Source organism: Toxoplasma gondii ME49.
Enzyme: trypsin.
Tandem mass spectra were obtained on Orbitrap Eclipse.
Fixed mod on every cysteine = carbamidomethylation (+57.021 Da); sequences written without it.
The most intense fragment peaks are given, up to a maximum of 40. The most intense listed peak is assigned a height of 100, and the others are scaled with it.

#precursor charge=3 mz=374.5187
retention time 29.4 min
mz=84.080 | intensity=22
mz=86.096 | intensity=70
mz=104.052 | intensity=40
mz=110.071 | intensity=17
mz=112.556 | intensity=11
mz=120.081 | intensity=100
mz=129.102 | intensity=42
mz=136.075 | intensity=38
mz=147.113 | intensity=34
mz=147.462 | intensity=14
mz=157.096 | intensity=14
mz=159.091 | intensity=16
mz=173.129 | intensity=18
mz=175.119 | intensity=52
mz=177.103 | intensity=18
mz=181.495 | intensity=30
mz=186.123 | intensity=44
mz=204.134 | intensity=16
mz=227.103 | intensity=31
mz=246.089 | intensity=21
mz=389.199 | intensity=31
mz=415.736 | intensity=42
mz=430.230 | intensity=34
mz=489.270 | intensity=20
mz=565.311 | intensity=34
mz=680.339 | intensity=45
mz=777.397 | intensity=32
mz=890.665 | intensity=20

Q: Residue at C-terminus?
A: Residue: lysine (K).

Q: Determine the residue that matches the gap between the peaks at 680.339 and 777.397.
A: For a gap of 97.058, the match is proline (P), with residue mass 97.053.

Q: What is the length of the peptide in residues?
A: Peptide length = 9 residues.

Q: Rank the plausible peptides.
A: MNVPDDRFK, probability 0.99

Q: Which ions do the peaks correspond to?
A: 84.080 = imm. K-NH3, 104.052 = imm. M, 120.081 = imm. F, 129.102 = y1-H2O, 147.113 = y1, 246.089 = b2, 389.199 = y6++, 565.311 = y4, 680.339 = y5, 777.397 = y6

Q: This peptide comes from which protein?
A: Obg-like ATPase 1 (TGME49_214350, A0A125YQA6), residues 63 to 71.